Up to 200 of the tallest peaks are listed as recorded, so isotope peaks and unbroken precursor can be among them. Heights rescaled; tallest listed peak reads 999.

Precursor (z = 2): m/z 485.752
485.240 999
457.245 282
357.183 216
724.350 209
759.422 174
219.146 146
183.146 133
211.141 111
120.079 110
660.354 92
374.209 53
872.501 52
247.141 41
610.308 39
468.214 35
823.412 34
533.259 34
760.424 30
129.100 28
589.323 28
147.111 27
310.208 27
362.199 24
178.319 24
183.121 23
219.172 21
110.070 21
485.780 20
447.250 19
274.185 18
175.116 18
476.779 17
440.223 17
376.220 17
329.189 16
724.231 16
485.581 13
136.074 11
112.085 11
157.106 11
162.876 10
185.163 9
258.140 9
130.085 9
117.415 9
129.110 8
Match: FVNYAAGTK 99%
Modified residues: none
Molecular formula: C45H67N11O13
Calculated monoisotopic mass: 969.4920 Da
Matched intensity: 21%
Observed mass: 969.489 Da
Ions assigned: 120.079 immonium F | 129.100 y1-H2O | 130.085 y1-NH3 | 136.074 immonium Y | 147.111 y1 | 219.146 a2 | 247.141 b2 | 447.250 y5 | 610.308 y6 | 724.350 y7 | 823.412 y8

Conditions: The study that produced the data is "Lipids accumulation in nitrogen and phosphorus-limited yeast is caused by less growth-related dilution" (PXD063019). Species in the dataset: Yarrowia lipolytica and Rhodotorula toruloides. Conditions of this sample: strain: IFO0880; material: cells; method: label-free data-dependent acquisition, Orbitrap Fusion Lumos. Proteolytic enzyme: trypsin. Ions fragmented via HCD.